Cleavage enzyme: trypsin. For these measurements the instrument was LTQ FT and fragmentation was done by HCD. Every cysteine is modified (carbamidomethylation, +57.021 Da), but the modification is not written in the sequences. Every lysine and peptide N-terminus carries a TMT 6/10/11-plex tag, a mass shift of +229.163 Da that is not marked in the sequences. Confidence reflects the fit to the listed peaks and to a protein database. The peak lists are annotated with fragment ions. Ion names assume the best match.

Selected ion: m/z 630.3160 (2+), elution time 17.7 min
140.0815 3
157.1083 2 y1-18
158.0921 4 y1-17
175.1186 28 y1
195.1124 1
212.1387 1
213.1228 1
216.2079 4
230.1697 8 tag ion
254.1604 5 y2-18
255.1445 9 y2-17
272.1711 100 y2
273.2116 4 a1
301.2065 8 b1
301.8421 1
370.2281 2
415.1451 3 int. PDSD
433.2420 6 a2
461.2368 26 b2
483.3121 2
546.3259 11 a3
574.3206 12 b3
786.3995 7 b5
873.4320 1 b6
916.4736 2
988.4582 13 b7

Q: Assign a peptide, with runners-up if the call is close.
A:
1. ACLPDSDPR [very high]